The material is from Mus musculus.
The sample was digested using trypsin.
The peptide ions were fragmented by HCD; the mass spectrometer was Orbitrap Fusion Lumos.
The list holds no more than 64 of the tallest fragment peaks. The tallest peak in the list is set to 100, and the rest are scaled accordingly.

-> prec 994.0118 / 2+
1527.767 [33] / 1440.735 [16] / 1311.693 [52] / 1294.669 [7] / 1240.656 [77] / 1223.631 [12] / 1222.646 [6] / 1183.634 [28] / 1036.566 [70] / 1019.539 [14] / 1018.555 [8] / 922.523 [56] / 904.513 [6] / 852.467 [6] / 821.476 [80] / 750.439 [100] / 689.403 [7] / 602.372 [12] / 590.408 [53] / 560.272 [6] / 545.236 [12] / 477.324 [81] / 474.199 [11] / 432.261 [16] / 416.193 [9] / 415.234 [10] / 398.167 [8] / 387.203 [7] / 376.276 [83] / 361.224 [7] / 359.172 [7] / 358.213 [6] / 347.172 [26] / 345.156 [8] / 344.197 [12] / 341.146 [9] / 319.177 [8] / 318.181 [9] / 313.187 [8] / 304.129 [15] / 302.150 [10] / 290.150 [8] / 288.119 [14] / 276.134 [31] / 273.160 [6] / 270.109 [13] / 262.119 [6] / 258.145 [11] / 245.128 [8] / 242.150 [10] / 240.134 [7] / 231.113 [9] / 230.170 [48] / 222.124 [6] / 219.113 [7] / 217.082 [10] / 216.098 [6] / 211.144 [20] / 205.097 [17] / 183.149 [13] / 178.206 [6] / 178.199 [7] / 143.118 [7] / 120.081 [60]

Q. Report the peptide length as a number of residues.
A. The peptide is 17 residues long.

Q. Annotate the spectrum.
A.
y1 +K[TMT6plex] 376.276
y2 +T 477.324
y3 +L 590.408
y4 +C[Carbamidomethyl] 750.439
y5 +A 821.476
y6 +T 922.523
y7 +N 1036.566
y8 +F 1183.634
y9 +G 1240.656
y10 +A 1311.693
y11 +E 1440.735
y12 +S 1527.767
b3 +AAF 290.150
b4 +G 347.172
y6-H2O 904.513
y7-H2O 1018.555
y7-NH3 1019.539
y9-H2O 1222.646
y9-NH3 1223.631
y10-NH3 1294.669
a4 319.177
FG internal 205.097
NT internal 216.098
SE internal 217.082
AF internal 219.113
GLS-H2O internal 240.134
GLS internal 258.145
FN internal 262.119
SEA-H2O internal 270.109
AFG internal 276.134
SEA internal 288.119
FGL internal 318.181
AC[Carbamidomethyl]L internal 345.156
immonium F 120.081
cleaved tag 230.170

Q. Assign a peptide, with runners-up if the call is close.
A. AAFGLSEAGFNTAC[Carbamidomethyl]LTK[TMT6plex]
Estimated confidence: 99%

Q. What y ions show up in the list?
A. y1, y2, y3, y4, y5, y6, y7, y8, y9, y10, y11 and y12.